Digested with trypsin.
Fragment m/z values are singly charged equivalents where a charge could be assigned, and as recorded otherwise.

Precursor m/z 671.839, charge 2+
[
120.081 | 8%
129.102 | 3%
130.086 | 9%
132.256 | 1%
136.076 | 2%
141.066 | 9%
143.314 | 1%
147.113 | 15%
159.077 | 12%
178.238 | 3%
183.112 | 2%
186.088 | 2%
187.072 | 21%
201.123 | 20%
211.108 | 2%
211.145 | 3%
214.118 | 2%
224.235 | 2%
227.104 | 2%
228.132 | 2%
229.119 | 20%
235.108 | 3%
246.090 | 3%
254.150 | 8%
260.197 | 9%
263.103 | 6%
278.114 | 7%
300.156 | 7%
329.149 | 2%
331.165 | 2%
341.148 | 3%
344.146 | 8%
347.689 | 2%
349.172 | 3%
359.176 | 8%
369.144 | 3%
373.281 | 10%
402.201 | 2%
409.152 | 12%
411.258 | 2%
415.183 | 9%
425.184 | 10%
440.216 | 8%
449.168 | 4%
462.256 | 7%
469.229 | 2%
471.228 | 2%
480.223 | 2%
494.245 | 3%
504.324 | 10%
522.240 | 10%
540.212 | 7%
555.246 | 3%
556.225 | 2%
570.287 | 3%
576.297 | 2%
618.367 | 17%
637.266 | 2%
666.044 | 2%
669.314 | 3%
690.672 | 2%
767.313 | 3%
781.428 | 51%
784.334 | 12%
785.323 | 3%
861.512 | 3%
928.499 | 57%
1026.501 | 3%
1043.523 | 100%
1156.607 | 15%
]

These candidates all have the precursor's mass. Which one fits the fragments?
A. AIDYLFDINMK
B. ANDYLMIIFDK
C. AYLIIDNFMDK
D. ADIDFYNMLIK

(D)

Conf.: 0.99
What each peak is: 120.081 imm. F | 129.102 y1-H2O | 130.086 y1-NH3 | 136.076 imm. Y | 147.113 y1 | 159.077 a2 | 187.072 b2 | 201.123 DI-CO internal | 229.119 DI internal | 235.108 DF-CO internal | 246.090 NM internal | 260.197 y2 | 263.103 DF internal | 278.114 YN internal | 300.156 b3 | 344.146 DID internal | 359.176 NML internal | 373.281 y3 | 409.152 YNM internal | 415.183 b4 | 425.184 FYN internal | 504.324 y4 | 522.240 YNML internal | 540.212 DFYN internal | 556.225 FYNM internal | 618.367 y5 | 781.428 y6 | 928.499 y7 | 1026.501 y8-NH3 | 1043.523 y8 | 1156.607 y9